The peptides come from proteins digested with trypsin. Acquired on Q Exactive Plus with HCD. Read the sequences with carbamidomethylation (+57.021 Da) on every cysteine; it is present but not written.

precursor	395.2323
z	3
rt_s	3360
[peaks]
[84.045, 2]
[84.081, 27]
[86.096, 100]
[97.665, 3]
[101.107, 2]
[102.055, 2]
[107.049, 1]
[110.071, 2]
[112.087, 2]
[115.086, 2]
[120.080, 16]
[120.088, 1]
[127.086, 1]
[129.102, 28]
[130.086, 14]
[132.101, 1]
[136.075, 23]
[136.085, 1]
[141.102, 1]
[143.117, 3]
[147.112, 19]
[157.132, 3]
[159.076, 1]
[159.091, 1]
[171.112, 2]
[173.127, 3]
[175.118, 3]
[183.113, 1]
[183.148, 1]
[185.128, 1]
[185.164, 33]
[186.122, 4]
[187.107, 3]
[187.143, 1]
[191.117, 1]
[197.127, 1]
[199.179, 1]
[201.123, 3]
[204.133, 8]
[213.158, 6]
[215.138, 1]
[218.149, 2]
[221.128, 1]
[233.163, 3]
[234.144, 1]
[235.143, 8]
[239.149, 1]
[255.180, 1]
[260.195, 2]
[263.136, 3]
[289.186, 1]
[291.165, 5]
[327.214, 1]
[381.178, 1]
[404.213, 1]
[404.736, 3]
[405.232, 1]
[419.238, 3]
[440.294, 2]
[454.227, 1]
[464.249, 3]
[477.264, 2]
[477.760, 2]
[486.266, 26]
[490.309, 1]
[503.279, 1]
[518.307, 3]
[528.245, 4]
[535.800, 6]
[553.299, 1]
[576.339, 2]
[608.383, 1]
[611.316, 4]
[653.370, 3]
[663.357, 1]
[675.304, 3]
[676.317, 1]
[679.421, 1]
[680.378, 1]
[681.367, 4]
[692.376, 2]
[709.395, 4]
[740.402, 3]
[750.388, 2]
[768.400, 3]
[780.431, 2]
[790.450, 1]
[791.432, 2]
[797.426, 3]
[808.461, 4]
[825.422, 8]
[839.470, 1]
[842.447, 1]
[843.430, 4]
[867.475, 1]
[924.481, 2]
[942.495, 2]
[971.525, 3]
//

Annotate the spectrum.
{"147.112": "y1", "204.133": "y2", "291.165": "y3", "454.227": "y4", "553.299": "y5", "709.395": "y6", "808.461": "y7", "404.736": "y7 2+", "971.525": "y8", "486.266": "y8 2+", "535.800": "y9 2+", "213.158": "b2", "129.102": "y1-H2O", "130.086": "y1-NH3", "186.122": "y2-H2O", "187.107": "y2-NH3", "790.450": "y7-H2O", "791.432": "y7-NH3", "477.264": "y8-H2O 2+", "185.164": "a2", "235.143": "int(VY-CO)", "263.136": "int(VY)", "419.238": "int(YVR)", "518.307": "int(VYVR)", "84.081": "immonium K-NH3", "86.096": "immonium L/I", "101.107": "immonium K", "112.087": "immonium R-NH3", "136.075": "immonium Y"}

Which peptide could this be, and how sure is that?
1) LVYVRVYSGK (confidence 99%)

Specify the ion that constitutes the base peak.
The ion observed at m/z 86.096 is immonium L/I. It represents the immonium ion of leucine or isoleucine.

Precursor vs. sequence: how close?
The calculated value is m/z 395.2326, and the resulting error is -0.9 ppm.